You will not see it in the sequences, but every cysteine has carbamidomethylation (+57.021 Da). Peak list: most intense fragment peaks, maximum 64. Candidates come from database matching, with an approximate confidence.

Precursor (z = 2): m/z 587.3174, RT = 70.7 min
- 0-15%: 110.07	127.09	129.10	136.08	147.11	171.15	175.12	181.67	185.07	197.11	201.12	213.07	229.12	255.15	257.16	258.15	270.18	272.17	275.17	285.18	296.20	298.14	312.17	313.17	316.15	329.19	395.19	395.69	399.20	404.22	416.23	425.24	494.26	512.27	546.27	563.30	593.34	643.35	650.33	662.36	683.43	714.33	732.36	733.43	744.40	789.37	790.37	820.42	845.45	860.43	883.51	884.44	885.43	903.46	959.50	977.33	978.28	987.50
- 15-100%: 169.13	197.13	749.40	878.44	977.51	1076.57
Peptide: PVVESVFSGPR (confidence 99%)
Calculated monoisotopic mass: 1172.6190 Da
Matched intensity: 84%
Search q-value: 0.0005
Species: Mycobacterium tuberculosis
Residues whose order the peaks leave open: none
Fragment matches:
- 175.12: y1+
- 272.17: y2+
- 329.19: y3+
- 416.23: y4+
- 563.30: y5+
- 662.36: y6+
- 749.40: y7+
- 878.44: y8+
- 977.51: y9+
- 1076.57: y10+
- 197.13: b2+
- 296.20: b3+
- 425.24: b4+
- 512.27: b5+
- 845.45: b8+
- 255.15: y2-NH3+
- 312.17: y3-NH3+
- 399.20: y4-NH3+
- 546.27: y5-NH3+
- 860.43: y8-H2O+
- 959.50: y9-H2O+
- 494.26: b5-H2O+
- 593.34: b6-H2O+
- 169.13: a2+
- 201.12: int(VE-CO)
- 229.12: int(VE)
- 298.14: int(VES-H2O)
- 316.15: int(VES)

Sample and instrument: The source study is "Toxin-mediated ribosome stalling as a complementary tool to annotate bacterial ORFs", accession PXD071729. Sample: Mycobacterium tuberculosis H37Rv. The protein sample was treated with trypsin for digestion. Measurements were performed with Orbitrap Eclipse as the instrument.